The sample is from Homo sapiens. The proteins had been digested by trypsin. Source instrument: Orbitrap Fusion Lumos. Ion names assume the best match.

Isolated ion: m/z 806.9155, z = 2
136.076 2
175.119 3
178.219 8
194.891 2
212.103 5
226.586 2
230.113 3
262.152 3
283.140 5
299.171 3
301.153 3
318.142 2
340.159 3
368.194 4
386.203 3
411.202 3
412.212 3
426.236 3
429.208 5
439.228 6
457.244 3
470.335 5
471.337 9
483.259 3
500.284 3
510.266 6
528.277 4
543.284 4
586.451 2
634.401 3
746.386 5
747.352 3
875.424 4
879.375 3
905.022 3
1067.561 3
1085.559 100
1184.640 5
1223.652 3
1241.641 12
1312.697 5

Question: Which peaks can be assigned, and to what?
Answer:
| m/z | ion |
|---|---|
| 1085.559 | y10 |
| 1241.641 | y12 |
| 510.266 | b7-H2O |
| 429.208 | b6 |
| 1312.697 | y13 |
| 746.386 | y7 |
| 212.103 | b3-H2O |
| 1184.640 | y11 |
| 283.140 | b4-H2O |
| 543.284 | y10^2+ |
| 875.424 | y8 |
| 528.277 | b7 |
| 230.113 | b3 |
| 299.171 | int AAGV |
| 411.202 | b6-H2O |
| 500.284 | a7 |
| 1223.652 | y12-H2O |
| 175.119 | y1 |
| 1067.561 | y10-H2O |
| 301.153 | b4 |

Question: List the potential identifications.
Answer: AASAAGVPLEASGEQVR
Confidence: 99%

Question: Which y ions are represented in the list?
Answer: y1, y7, y8, y10, y11, y12 and y13.

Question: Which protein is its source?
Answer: Centrosomal protein of 170 kDa protein B (CEP170B, Q9Y4F5), residues 369 to 385.

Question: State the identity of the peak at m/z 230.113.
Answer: The peak at m/z 230.113 belongs to b3, i.e. the first 3 residues (AAS), charge 1+.

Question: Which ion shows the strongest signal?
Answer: For m/z 1085.559, the assignment is y10: the last 10 residues (PLEASGEQVR), charge 1+.